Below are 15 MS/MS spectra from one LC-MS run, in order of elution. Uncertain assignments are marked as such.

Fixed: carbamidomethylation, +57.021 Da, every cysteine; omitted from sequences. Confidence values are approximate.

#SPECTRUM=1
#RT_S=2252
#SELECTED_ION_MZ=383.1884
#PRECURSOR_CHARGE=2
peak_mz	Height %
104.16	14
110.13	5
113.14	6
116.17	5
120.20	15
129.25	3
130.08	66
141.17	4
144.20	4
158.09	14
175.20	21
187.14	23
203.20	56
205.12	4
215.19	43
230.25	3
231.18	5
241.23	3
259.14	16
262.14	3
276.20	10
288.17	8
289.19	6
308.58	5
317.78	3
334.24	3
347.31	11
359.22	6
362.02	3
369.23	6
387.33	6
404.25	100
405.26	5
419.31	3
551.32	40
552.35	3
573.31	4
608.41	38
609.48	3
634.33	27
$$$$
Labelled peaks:
104.16,immonium M
120.20,immonium F
130.08,a1
158.09,b1
175.20,y1
187.14,a2
215.19,b2
259.14,y2-NH3
276.20,y2
334.24,a3
347.31,y3
387.33,y4-NH3
404.25,y4
405.26,y4 M+1
419.31,b4
551.32,y5
552.35,y5 M+1
573.31,b6-H2O
608.41,y6
609.48,y6 M+1
Rank 1: [Delta:H(2)C(2)]-MGFGATR, 0.80

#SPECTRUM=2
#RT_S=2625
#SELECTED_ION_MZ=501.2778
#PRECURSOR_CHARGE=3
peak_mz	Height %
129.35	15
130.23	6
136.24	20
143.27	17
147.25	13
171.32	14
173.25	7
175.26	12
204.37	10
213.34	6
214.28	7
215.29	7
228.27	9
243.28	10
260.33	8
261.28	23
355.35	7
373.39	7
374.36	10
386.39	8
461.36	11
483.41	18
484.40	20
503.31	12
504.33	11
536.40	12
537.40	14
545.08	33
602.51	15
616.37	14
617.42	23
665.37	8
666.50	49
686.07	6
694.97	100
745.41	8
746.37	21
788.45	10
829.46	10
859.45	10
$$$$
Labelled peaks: none made
Rank 1: unidentified

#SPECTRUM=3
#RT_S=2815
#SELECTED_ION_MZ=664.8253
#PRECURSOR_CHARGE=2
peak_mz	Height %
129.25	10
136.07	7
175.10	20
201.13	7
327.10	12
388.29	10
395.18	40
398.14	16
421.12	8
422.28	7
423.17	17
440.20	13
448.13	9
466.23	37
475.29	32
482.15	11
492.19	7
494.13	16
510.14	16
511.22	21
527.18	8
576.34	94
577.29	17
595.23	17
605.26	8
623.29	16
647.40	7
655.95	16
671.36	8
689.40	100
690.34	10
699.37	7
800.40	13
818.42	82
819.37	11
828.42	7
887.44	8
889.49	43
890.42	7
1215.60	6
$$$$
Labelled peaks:
175.10,y1
388.29,y3
423.17,b4-NH3
440.20,b4
475.29,y4
494.13,b5-NH3
511.22,b5
576.34,y5
577.29,y5 M+1
623.29,b6-NH3
655.95,p-H2O^2
671.36,y6-H2O
689.40,y6
690.34,y6 M+1
800.40,y7-H2O
818.42,y7
819.37,y7 M+1
889.49,y8
890.42,y8 M+1
1215.60,y11
Rank 1: ID[Dehydrated]DNAELTSNVR, 0.45 or IDD[Dehydrated]NAELTSNVR, 0.45

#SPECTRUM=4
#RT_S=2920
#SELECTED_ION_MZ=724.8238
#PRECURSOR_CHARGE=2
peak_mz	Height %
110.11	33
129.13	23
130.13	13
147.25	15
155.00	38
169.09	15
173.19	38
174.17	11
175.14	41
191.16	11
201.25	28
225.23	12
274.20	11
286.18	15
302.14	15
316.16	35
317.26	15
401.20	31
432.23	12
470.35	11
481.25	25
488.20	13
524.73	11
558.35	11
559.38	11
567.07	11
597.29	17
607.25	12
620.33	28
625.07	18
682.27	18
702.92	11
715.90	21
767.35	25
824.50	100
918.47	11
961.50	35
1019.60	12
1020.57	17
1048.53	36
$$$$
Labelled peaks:
110.11,immonium H
155.00,b2
175.14,y1
274.20,y2
286.18,b3
401.20,b4
432.23,y4
481.25,y9^2
488.20,b5
524.73,y10^2
597.29,a6
607.25,b6-H2O
620.33,y6
682.27,b7
715.90,p-H2O^2
767.35,y7
824.50,y8
961.50,y9
1048.53,y10
Rank 1: [Delta:H(2)C(2)]-AGMDSHGFGMASVR, 0.85
Precursor mass error: -0.4 ppm | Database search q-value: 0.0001

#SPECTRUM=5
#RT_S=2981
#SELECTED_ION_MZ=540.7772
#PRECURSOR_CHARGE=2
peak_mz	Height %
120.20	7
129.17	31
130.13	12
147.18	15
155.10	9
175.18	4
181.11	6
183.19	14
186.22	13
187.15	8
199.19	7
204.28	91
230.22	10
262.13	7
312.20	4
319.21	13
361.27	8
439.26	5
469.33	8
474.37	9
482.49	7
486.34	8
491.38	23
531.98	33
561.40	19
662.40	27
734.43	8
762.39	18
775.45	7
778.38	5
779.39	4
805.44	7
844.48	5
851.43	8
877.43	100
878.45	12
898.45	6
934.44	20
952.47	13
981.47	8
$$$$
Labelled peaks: none made
Rank 1: no reliable match

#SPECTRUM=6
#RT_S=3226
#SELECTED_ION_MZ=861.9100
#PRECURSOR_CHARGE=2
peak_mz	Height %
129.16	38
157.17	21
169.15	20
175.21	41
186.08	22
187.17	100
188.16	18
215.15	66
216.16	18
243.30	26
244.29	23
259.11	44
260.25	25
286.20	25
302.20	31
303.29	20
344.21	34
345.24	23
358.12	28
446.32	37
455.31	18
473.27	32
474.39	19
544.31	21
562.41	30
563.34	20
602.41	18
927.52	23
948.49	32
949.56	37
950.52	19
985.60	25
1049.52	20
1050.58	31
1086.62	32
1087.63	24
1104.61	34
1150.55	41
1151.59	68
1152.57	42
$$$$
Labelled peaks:
157.17,y1-H2O
175.21,y1
187.17,a2
215.15,b2
344.21,b3
345.24,y3
446.32,y4
455.31,b4-H2O
473.27,b4
544.31,a5
602.41,y6
1050.58,y10
1151.59,y11
1152.57,y11 M+1
Rank 1: TLEEVTGDQ[Deamidated]M[Oxidation]GVTGLR, 0.80 or TLEEVTGDQM[Oxidation]GVTGLR at M+1, 0.10

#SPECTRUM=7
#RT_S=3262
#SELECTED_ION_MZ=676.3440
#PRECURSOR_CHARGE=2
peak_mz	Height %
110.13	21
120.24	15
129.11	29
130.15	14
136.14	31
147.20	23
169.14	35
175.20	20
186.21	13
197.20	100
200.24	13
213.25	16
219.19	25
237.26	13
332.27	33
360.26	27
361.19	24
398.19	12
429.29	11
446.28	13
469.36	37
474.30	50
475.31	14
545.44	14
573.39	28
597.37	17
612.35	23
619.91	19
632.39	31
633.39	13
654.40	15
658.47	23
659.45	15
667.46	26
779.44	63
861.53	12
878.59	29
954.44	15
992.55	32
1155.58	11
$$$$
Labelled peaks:
110.13,immonium H
120.24,immonium F
136.14,immonium Y
147.20,y1
169.14,a2
197.20,b2
332.27,y3 or a3
360.26,b3
446.28,a4
469.36,y4
474.30,b4
475.31,b4 M+1
573.39,b5
632.39,y5
633.39,y5 M+1
667.46,p-H2O^2
779.44,y6
861.53,y7-NH3
878.59,y7
992.55,y8
1155.58,y9
Rank 1: [Delta:H(2)C(2)]-LGYNVFYHGQK, 0.85
Precursor mass error: +1.0 ppm | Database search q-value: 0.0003

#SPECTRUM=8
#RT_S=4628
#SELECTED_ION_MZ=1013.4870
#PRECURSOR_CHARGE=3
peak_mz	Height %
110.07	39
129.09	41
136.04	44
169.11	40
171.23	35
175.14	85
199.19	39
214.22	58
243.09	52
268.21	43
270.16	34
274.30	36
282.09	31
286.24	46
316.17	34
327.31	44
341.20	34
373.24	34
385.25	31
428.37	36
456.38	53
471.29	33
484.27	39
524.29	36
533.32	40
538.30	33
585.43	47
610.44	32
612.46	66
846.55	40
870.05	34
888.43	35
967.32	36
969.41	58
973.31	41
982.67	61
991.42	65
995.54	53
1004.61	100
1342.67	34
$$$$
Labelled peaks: none made
Rank 1: not identified

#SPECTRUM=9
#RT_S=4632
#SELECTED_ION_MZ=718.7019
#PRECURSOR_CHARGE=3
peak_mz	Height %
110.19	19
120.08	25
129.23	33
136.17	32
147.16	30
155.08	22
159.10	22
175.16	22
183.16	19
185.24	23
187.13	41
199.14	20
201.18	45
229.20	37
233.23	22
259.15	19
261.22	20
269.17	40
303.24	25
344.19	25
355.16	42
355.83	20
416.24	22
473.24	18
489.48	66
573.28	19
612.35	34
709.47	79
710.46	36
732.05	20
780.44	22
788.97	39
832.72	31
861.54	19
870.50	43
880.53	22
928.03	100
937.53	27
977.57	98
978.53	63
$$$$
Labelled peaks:
175.16,y1
201.18,a2
229.20,b2
489.48,y9^2
573.28,b6
612.35,y5
709.47,y6
710.46,y6 M+1
880.53,y8
977.57,y9
978.53,y9 M+1
Rank 1: LDSEGAEM[Oxidation]LTIPGNPPNLLR at M+1, 0.90
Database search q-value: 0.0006

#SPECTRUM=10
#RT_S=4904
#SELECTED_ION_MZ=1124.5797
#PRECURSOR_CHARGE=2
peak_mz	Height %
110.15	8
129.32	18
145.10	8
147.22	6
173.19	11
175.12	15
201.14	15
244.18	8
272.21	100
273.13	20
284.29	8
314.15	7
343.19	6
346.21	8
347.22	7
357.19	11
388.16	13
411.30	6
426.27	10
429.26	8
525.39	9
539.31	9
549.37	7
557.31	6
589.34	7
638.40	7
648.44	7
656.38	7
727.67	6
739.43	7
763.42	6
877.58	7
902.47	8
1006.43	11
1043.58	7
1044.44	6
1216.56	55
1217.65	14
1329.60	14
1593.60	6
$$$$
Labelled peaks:
110.15,immonium H
147.22,y1
346.21,b3-H2O
549.37,b5
589.34,y5
648.44,b6
763.42,b7
1043.58,y10
Rank 1: [Delta:H(2)C(2)]-ISHGQVDLSELGPNADELLSK, 0.30

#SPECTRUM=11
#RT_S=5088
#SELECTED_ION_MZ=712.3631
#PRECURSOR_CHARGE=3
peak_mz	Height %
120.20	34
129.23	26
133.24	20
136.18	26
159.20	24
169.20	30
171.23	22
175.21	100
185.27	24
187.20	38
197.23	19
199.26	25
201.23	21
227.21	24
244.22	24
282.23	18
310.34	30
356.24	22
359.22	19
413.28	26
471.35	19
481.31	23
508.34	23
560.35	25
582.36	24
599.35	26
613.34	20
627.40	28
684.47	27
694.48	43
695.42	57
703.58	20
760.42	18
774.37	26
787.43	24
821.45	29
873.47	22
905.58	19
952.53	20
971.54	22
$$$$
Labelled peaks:
120.20,immonium F
129.23,a1
175.21,y1
244.22,y2-H2O
508.34,b8^2
560.35,y6
627.40,b5
787.43,b6
821.45,y8
971.54,b19-H2O^2
Rank 1: RLDELCLDAAGVNFGGLASR at M+1, 0.65

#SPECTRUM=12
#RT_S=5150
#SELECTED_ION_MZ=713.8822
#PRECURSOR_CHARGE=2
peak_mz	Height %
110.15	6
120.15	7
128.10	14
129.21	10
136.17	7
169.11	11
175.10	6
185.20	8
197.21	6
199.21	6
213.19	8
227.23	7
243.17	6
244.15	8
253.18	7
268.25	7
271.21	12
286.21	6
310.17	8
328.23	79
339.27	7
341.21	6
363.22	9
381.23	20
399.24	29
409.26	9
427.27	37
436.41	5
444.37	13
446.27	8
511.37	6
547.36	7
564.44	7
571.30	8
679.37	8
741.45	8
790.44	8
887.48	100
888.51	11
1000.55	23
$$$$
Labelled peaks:
128.10,a1
253.18,b2-H2O
271.21,b2
310.17,b3-H2O
328.23,b3
399.24,a4
409.26,b4-H2O
427.27,b4
444.37,y8^2
446.27,y4
547.36,y5
790.44,y7
887.48,y8
888.51,y8 M+1
1000.55,y9
Rank 1: [Acetyl]-LDGVIPGWTEGLK, 0.85
Precursor mass error: -0.4 ppm | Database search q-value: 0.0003

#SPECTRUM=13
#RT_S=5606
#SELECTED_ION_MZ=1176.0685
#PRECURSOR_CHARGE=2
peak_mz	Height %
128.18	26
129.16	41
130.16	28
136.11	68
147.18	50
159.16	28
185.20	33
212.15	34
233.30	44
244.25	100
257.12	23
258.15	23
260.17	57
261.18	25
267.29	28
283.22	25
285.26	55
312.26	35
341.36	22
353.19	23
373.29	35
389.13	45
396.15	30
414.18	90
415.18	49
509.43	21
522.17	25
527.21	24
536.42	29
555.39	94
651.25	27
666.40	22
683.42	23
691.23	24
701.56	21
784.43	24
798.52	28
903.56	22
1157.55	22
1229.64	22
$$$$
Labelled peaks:
129.16,a1
136.11,immonium Y
147.18,y1
260.17,y2
373.29,y3
536.42,y4
651.25,y5
798.52,y6
903.56,y15-H2O^2
Rank 1: [Carbamyl]-LEEIQECHLVSGDFDYLLK, 0.35

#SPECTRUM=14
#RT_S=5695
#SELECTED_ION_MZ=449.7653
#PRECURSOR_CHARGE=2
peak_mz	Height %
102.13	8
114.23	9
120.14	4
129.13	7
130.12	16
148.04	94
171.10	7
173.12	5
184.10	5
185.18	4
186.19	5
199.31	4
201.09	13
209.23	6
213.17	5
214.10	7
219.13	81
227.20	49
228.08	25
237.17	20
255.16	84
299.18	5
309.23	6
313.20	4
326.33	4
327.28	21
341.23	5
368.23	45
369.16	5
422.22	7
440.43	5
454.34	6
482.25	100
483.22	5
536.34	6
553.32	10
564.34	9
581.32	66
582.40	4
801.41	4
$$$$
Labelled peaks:
114.23,a1
130.12,y1-H2O
148.04,y1
201.09,y2-H2O
219.13,y2
227.20,a2
237.17,b2-H2O
255.16,b2
368.23,b3
369.16,b3 M+1
454.34,a4
482.25,b4
483.22,b4 M+1
553.32,a5
564.34,b5-NH3
581.32,b5
582.40,b5 M+1
Rank 1: [Acetyl]-VIINVVAE, 0.85
Precursor mass error: -1.2 ppm | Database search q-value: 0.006

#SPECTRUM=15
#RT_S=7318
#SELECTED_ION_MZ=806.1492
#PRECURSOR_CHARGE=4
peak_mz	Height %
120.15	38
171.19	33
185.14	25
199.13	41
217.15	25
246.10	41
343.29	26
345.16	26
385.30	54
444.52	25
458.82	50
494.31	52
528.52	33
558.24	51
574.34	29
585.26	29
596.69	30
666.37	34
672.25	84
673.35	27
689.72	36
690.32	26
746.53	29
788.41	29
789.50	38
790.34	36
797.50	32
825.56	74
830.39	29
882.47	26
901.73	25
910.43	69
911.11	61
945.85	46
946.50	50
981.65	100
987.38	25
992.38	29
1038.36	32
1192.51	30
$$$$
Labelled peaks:
120.15,immonium F
171.19,a2
199.13,b2
343.29,b4
558.24,b7
574.34,b12^2
672.25,b8
673.35,b8 M+1
690.32,y14^2
746.53,y15^2
825.56,y17^2
830.39,y9
910.43,y19^2
945.85,y20^2
981.65,y21^2
987.38,b11
1038.36,y11 or y22^2
1192.51,y13
Rank 1: [Delta:H(2)C(2)]-TAGSSGANPFACIAAGIASLWGPAHGGANEAALK, 0.35

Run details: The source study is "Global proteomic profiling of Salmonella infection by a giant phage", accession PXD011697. This sample is of Salmonella phage SPN3US origin. Recorded for this sample: material: cells; medium: M9CA medium with glucose. The protein sample was treated with trypsin for digestion. Instrument: Orbitrap Fusion Lumos. Low-resolution MS/MS; allow 0.5 m/z on fragment masses.